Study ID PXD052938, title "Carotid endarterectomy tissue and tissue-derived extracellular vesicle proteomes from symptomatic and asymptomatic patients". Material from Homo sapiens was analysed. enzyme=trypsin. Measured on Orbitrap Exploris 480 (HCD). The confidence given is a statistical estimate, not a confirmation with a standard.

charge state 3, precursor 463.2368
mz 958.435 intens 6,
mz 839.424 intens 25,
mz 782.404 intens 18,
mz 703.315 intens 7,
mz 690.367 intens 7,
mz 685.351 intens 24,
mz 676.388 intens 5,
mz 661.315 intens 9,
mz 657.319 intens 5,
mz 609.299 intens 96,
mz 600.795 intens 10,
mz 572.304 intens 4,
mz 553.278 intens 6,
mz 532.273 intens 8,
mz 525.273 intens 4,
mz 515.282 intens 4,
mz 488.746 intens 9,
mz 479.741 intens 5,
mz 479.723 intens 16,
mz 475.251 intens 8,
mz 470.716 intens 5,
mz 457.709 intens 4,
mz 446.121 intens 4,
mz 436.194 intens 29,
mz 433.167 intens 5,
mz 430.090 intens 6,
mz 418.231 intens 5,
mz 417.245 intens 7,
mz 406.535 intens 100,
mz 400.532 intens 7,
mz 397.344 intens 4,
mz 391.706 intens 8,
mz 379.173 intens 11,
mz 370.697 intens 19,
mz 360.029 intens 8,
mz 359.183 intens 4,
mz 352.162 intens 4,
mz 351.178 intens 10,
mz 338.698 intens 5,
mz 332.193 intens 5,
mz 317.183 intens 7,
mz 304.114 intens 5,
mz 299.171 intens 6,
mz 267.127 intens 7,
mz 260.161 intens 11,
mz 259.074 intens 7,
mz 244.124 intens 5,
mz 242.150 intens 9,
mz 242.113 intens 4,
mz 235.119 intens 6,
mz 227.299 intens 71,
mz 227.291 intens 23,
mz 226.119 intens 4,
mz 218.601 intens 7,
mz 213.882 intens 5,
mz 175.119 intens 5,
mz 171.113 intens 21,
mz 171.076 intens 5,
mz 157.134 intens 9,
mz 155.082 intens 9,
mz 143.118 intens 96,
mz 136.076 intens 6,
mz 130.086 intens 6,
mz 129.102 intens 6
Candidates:
1. GLP(+15.99)GAHGPP(+15.99)GPTGP(+15.99)K (70%)
Measured neutral mass: 1386.689 Da
Fragment matches: y(1)-H2O+ 129.102; y(1)-NH3+ 130.086; a(2)+ 143.118; int GP 155.082; int P(+15.99)G 171.076; b(2)+ 171.113; int P(+15.99)GA 242.113; y(2)-H2O+ 242.150; y(2)+ 260.161; y(3)-H2O+ 299.171; y(3)+ 317.183; int P(+15.99)GAH 379.173; y(8)++ 391.706; y(13)+++ 406.535; y(4)+ 418.231; int P(+15.99)GAHG 436.194; y(10)-H2O++ 479.741; y(10)++ 488.746; y(5)+ 515.282; y(6)+ 572.304; y(13)++ 609.299; y(7)+ 685.351; y(8)+ 782.404; y(9)+ 839.424